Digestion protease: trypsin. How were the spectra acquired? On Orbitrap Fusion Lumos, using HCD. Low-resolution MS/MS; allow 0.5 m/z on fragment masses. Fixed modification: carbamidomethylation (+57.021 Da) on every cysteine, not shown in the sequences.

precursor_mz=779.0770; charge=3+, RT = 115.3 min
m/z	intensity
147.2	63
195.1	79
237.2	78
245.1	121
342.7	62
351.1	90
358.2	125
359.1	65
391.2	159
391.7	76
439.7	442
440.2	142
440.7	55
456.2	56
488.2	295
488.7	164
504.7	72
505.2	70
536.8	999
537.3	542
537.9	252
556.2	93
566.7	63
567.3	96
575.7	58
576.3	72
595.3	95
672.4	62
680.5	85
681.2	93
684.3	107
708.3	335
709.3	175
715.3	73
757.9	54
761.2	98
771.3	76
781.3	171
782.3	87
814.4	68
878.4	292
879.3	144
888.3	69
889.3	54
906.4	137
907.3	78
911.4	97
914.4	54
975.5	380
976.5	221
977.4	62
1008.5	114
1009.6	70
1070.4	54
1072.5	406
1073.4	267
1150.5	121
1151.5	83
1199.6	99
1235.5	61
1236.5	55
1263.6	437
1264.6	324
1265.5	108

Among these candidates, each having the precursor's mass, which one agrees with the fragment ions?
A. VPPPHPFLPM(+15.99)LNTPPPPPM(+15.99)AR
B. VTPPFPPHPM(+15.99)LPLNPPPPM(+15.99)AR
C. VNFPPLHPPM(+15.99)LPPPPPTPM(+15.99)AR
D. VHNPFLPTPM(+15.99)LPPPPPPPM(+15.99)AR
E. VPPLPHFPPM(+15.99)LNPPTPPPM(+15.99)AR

Answer: D
Matched fragment ions of the b and y series: 8 for A, 6 for B, 1 for C, 21 for D and 4 for E.

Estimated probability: 99%
Peaks accounted for: b2 (237.2); y6^2 (342.7); b3 (351.1); y7^2 (391.2); y8^2 (439.7); y9^2 (488.2); y10^2 (536.8); b10^2 (576.3); b5 (595.3); b12^2 (681.2); y6 (684.3); b6 (708.3); b6 M+1 (709.3); y13^2 (715.3); y7 (781.3); y7 M+1 (782.3); y15^2 (814.4); y8 (878.4); y8 M+1 (879.3); b8-18 (888.3); b8 (906.4); b8 M+1 (907.3); y9 (975.5); y9 M+1 (976.5); y10 (1072.5); y10 M+1 (1073.4); b10 (1150.5); b10 M+1 (1151.5); b11 (1263.6); b11 M+1 (1264.6)